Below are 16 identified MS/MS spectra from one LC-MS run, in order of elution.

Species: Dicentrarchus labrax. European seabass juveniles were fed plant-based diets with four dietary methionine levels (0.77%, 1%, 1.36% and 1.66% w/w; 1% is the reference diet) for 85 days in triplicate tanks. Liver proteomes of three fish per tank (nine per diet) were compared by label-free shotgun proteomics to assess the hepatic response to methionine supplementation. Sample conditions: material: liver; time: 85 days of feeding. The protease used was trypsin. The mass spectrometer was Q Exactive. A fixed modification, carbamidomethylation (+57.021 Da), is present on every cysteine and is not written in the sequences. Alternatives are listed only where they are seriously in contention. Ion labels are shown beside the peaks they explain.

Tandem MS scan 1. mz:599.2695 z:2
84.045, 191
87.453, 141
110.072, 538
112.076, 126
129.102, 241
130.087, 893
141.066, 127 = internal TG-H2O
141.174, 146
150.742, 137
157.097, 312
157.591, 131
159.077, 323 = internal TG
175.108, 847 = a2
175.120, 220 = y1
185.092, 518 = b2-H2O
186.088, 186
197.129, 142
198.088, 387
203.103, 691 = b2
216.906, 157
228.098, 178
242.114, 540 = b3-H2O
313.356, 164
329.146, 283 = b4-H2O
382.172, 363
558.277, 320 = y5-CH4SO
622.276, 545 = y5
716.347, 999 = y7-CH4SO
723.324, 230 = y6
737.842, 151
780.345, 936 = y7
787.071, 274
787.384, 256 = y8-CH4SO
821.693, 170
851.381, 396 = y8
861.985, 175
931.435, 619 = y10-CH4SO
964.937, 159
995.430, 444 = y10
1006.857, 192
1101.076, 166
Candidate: TTGSAGTGGM(ox)WR [99%]
Intensity explained: 59%
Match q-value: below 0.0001

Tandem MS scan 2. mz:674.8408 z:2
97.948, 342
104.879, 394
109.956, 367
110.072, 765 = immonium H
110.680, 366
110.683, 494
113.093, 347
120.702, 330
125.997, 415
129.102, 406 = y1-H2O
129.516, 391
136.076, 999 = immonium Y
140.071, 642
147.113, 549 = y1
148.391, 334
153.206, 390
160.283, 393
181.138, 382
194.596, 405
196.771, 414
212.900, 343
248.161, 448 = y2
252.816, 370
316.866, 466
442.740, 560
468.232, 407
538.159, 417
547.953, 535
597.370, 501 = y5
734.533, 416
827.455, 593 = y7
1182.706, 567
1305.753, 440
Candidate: QTYETEIHVTK [90%]
Intensity explained: 28%
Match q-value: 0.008

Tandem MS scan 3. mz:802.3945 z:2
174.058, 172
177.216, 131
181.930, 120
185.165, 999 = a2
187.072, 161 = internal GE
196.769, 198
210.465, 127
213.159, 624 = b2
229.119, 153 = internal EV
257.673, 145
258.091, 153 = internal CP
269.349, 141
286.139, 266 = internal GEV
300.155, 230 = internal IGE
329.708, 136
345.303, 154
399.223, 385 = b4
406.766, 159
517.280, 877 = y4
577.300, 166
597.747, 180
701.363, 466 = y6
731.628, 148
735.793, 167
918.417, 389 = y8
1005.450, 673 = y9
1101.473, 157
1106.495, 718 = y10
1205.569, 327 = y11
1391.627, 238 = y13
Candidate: VIGEVTSGCPSPCLK [99%]
Intensity explained: 74%
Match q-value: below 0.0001

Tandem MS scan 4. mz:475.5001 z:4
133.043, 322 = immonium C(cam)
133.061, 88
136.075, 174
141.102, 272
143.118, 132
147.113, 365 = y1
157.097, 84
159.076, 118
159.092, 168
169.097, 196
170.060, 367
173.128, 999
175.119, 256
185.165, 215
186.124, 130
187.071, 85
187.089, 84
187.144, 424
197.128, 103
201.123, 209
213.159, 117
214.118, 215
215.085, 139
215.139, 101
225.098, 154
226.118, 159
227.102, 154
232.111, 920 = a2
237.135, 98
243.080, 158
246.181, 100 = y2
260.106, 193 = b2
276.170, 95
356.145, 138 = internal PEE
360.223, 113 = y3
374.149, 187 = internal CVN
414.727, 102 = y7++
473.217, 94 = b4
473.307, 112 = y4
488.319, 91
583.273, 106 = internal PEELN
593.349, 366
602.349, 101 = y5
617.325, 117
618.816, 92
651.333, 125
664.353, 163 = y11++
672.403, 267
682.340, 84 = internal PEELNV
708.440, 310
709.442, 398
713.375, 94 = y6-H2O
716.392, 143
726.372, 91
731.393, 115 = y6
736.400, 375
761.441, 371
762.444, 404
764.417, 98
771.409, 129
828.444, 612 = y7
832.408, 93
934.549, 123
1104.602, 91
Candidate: VCVNVHSFKPEELNVK [99%]
Intensity explained: 30%
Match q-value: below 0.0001

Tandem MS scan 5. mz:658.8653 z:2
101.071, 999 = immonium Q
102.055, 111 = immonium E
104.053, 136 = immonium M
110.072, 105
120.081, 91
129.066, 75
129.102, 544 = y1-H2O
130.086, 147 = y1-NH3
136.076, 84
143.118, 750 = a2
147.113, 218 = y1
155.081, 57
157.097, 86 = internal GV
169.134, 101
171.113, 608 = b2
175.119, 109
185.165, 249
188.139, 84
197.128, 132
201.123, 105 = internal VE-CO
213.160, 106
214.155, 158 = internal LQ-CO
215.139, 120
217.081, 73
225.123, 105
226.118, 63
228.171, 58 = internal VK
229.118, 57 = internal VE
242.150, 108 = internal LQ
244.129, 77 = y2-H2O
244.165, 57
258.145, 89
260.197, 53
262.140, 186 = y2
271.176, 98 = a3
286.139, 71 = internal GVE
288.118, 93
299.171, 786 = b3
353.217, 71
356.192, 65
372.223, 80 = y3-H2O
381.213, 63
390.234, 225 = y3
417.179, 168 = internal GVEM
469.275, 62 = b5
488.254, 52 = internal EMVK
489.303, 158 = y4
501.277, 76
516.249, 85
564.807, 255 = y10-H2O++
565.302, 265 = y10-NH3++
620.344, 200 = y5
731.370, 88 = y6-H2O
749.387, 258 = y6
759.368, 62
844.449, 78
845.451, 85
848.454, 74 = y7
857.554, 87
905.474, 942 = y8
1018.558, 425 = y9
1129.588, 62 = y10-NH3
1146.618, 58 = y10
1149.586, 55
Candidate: GLQIGVEMVKDK [99%]
Intensity explained: 77%
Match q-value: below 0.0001

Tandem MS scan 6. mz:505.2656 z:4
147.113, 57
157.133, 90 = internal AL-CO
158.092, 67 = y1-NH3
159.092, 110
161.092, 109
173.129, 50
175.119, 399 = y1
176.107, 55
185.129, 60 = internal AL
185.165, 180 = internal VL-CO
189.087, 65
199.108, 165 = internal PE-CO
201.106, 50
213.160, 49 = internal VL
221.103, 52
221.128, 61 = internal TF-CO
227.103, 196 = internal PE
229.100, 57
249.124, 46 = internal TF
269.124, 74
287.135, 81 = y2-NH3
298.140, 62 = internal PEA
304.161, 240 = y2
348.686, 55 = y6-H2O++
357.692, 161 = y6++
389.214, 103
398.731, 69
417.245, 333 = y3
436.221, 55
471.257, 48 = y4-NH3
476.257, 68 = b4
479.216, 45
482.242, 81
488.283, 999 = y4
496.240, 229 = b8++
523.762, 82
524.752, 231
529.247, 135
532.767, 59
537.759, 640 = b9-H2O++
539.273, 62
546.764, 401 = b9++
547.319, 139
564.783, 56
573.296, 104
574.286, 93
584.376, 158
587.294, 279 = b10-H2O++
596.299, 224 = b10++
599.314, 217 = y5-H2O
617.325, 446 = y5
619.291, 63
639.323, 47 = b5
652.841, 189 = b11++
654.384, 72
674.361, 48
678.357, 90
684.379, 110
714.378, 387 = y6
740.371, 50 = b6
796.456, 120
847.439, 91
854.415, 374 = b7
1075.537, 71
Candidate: RTFAYTNHTVLPEALER [99%]
Intensity explained: 71%
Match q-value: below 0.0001

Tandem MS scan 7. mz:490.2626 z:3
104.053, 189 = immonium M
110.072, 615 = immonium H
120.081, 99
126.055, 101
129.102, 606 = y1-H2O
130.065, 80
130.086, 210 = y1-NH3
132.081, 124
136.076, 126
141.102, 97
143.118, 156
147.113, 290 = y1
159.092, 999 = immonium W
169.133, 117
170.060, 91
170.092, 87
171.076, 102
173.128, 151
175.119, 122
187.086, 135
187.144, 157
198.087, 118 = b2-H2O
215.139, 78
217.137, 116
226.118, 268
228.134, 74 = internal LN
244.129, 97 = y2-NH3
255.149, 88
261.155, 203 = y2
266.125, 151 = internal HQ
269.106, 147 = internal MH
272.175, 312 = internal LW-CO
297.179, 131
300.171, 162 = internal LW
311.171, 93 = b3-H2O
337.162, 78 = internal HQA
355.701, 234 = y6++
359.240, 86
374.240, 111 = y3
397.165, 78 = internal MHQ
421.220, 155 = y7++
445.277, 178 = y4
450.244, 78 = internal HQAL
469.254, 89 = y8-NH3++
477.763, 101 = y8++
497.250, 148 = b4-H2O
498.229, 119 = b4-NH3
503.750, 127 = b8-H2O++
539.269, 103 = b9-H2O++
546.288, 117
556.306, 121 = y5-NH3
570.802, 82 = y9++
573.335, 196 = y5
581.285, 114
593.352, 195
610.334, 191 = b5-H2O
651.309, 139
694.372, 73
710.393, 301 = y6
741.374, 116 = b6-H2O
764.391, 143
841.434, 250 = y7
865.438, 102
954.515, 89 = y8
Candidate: QSLWIMHQALNK [99%]
Intensity explained: 68%
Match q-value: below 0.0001

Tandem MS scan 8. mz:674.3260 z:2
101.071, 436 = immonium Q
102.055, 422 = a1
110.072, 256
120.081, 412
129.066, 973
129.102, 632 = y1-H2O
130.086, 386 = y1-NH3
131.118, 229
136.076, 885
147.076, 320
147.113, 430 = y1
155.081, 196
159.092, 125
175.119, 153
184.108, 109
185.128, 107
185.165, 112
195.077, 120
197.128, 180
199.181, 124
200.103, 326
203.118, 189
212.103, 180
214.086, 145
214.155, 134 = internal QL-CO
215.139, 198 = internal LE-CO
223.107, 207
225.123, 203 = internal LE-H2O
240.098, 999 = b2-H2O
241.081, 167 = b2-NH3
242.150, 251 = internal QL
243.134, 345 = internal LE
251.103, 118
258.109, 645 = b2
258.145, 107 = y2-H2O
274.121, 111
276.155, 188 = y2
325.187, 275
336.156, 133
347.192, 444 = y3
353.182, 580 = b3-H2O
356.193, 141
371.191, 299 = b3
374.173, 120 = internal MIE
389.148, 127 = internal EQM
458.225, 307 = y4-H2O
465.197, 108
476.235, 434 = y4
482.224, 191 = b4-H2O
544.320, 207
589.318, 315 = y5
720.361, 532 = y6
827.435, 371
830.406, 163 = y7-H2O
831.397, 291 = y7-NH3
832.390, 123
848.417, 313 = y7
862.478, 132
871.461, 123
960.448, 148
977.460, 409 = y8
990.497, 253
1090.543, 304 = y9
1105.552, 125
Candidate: EQLEQMIEAEK [99%]
Intensity explained: 57%
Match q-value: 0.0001

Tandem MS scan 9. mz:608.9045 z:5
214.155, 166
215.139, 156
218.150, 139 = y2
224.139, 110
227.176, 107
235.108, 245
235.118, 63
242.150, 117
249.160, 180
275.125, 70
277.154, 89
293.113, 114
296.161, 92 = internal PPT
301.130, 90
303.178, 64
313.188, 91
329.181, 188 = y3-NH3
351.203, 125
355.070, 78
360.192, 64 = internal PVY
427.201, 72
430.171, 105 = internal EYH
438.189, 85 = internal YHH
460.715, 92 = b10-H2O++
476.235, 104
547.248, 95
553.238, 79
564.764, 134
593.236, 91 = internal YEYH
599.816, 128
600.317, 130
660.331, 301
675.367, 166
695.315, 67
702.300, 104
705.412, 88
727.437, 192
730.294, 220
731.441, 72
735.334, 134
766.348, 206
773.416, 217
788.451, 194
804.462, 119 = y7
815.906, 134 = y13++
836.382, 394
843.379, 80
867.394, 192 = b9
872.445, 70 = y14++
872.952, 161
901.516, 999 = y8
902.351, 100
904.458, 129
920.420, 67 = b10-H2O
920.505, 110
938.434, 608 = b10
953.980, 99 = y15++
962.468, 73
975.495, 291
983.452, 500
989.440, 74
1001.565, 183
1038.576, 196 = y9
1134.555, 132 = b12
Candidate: TANVHTDAGAPVYLYEYHHPPTFIQAK [90%]
Intensity explained: 34%
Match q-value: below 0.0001
Looks chimeric with: QLAMILDEQR, charge 2, m/z 608.82; its peaks: b2 242.150, y2 303.178, b3 313.188, y4 547.248, y5 660.331, y6 773.416, y7 904.458, y8 975.495

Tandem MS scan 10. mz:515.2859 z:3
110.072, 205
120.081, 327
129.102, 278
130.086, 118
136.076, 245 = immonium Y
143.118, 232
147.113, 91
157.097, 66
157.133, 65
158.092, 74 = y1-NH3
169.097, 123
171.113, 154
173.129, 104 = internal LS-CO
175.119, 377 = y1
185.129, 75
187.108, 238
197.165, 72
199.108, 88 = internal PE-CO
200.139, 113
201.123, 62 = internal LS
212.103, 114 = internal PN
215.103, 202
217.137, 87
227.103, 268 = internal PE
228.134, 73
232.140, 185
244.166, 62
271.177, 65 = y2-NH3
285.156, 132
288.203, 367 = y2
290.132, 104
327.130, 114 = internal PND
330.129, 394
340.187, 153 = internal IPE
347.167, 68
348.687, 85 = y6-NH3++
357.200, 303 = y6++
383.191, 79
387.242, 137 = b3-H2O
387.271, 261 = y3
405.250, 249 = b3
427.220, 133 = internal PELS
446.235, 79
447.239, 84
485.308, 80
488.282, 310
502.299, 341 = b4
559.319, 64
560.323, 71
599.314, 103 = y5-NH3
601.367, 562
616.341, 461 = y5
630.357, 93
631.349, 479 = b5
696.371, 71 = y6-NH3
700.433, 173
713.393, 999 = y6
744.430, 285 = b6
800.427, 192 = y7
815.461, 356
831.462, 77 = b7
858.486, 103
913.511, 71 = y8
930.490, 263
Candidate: KYIPELSPNDVLR [99%]
Intensity explained: 52%
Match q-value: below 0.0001
Looks chimeric with: VDDVIAELR, charge 2, m/z 515.29; its peaks: b2 215.103, b3 330.129, y4 488.282, y5 601.367, y6 700.433, y7 815.461, y8 930.490

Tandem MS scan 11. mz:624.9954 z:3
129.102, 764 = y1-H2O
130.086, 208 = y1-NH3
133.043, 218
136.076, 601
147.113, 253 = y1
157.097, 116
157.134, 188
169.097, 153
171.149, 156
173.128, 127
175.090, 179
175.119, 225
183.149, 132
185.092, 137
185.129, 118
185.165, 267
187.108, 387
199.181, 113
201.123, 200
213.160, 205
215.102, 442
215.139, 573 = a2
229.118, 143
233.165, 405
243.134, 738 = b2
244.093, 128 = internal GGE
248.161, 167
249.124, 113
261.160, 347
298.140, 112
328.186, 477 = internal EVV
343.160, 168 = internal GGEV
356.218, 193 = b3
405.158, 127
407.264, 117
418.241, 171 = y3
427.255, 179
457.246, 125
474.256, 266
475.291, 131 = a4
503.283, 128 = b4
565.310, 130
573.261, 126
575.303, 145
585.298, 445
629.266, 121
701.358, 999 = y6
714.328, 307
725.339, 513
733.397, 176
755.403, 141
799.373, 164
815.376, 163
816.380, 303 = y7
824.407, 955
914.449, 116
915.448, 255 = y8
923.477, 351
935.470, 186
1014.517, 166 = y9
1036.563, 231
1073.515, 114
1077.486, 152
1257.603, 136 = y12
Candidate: IELFIGGEVVDPADDRK [99%]
Intensity explained: 35%
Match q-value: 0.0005

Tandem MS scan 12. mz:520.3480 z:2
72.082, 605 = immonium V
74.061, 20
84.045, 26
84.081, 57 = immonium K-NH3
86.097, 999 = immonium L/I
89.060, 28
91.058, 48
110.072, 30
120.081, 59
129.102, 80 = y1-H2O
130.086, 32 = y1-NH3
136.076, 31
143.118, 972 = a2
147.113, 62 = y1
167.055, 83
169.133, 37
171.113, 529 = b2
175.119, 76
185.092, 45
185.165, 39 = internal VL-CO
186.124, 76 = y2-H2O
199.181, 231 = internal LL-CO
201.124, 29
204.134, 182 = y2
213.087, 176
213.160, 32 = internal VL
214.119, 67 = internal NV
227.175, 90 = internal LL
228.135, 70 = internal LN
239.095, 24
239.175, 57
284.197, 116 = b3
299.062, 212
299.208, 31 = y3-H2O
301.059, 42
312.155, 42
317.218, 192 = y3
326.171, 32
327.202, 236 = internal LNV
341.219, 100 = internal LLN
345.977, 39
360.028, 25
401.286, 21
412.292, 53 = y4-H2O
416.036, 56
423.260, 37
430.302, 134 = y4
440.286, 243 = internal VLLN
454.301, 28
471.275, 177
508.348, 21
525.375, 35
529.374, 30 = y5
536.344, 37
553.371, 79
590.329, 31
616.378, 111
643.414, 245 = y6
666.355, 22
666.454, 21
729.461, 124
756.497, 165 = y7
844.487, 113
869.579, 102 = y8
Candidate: AVLLNVLIGK [99%]
Intensity explained: 74%
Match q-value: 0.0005

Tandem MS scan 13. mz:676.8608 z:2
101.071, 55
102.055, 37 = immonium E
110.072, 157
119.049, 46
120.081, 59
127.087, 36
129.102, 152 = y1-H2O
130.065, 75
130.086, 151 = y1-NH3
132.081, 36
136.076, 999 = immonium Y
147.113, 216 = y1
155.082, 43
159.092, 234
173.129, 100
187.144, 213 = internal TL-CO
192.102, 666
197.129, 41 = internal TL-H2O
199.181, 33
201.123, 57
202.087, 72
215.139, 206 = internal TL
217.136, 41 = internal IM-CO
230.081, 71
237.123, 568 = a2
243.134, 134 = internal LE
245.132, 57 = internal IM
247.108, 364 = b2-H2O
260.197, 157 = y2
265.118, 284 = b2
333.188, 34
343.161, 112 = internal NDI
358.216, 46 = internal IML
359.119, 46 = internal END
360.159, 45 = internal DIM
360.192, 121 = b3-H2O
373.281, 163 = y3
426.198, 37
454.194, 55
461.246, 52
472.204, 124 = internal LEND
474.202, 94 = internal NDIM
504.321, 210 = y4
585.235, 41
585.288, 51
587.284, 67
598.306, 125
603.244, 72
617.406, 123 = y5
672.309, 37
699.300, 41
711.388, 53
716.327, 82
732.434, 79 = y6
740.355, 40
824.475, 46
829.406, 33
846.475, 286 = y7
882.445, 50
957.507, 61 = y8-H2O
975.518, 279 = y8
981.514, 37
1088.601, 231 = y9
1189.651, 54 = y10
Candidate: YTLENDIMLLK [99%]
Intensity explained: 68%
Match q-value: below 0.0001

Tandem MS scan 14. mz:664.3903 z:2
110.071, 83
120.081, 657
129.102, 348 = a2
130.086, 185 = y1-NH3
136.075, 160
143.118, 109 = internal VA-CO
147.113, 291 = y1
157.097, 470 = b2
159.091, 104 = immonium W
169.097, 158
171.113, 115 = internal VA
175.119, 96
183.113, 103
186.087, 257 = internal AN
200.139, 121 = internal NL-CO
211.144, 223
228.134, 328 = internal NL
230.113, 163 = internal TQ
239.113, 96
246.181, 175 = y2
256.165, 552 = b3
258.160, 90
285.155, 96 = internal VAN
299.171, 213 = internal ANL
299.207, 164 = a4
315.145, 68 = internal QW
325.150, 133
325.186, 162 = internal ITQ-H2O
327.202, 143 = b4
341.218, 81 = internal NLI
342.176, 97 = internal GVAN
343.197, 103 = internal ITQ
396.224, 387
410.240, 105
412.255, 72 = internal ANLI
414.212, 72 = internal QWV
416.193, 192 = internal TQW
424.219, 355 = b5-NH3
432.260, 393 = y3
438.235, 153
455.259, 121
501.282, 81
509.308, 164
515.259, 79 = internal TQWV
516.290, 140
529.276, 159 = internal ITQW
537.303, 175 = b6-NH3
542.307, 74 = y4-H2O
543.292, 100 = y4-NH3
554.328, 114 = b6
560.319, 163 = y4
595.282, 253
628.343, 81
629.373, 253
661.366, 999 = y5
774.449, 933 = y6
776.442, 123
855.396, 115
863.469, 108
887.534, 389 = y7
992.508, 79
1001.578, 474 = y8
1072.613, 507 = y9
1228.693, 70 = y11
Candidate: VGVANLITQWVK [99%]
Intensity explained: 71%
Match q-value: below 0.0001
Looks chimeric with: THNLEPYFESFINNLR, charge 3, m/z 665.33; its peaks: y1 175.119, b2 239.113, y4 516.290, b5 595.282, y5 629.373, y6 776.442, b7 855.396, y7 863.469, y8 992.508

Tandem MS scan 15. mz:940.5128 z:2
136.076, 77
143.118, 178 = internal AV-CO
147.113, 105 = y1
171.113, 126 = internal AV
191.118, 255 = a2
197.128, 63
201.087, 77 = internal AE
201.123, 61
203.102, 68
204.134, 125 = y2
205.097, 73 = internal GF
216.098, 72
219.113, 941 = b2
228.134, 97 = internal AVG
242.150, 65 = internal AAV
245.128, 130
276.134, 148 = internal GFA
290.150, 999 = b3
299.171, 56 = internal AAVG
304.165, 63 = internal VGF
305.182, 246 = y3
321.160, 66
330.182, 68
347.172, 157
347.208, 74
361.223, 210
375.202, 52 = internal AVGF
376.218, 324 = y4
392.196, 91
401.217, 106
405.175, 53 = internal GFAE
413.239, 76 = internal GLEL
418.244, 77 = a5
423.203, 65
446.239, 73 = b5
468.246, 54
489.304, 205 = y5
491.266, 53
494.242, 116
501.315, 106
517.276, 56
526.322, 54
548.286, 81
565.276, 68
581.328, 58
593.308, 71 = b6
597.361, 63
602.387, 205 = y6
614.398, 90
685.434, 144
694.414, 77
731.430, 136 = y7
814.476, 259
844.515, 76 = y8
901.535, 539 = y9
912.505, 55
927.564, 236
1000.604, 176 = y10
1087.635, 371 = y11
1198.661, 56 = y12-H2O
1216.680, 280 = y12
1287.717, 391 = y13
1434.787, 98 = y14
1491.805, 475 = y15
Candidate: FAAVGFAESVGLELLATGK [99%]
Intensity explained: 72%
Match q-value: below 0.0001

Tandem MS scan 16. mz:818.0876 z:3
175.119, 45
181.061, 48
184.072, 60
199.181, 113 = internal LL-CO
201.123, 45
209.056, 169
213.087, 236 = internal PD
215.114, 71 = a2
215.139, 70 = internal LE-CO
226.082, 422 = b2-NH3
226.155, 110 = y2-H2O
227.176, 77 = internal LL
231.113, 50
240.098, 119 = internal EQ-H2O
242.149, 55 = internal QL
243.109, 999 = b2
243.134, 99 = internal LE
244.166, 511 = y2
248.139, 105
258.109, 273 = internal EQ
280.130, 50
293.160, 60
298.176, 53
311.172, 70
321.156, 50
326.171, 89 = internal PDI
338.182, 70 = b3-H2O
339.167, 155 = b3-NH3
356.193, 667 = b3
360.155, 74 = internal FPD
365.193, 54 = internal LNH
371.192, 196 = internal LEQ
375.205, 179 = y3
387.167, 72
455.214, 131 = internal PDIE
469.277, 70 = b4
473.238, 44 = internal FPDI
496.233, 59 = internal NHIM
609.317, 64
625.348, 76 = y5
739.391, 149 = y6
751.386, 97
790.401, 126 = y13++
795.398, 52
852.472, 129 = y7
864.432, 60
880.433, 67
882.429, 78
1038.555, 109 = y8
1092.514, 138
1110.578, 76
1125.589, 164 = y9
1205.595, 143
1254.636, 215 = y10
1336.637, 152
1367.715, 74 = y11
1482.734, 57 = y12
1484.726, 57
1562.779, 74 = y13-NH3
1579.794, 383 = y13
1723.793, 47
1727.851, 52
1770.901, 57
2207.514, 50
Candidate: NQLLEQFPDIESWLNHIMPK [90%]
Intensity explained: 76%
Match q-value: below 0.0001